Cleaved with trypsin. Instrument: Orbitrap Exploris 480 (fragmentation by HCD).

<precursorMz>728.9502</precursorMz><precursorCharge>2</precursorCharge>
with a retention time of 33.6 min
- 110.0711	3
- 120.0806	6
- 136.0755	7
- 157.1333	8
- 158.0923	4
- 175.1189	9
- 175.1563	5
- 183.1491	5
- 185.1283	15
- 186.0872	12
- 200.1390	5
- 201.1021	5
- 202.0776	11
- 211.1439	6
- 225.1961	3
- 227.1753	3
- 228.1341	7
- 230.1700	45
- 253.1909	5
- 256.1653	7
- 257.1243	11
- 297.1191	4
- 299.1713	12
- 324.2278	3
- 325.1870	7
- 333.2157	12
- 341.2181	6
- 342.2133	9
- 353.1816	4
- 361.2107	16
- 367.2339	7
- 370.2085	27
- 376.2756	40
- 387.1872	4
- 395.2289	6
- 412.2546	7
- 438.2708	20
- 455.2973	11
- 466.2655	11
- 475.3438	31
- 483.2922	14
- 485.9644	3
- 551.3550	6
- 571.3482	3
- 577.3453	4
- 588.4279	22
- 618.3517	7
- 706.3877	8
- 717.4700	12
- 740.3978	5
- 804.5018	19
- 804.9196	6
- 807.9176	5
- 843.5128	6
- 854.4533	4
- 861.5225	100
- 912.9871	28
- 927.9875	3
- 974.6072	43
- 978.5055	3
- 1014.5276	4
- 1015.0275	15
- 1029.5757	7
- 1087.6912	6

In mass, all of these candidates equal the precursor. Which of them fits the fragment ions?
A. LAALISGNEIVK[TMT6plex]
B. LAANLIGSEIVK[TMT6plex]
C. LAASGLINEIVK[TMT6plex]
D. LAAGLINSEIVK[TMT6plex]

B (LAANLIGSEIVK[TMT6plex]).

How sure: confident
Peak assignments: 861.5225 is y6; 230.1700 is whole tag; 974.6072 is y7; 376.2756 is y1; 475.3438 is y2; 370.2085 is b4; 588.4279 is y3; 804.5018 is y5; 185.1283 is b2; 483.2922 is b5; 717.4700 is y4; 186.0872 is int(AN); 299.1713 is int(ANL); 257.1243 is int(AAN); 455.2973 is a5; 466.2655 is b5-NH3; 342.2133 is a4; 157.1333 is a2; 228.1341 is int(NL); 256.1653 is b3; 412.2546 is int(ANLI); 341.2181 is int(NLI); 1087.6912 is y8; 843.5128 is y6-H2O; 200.1390 is int(NL-CO); 158.0923 is int(AN-CO); 387.1872 is int(IGSE); 353.1816 is b4-NH3; 227.1753 is int(LI)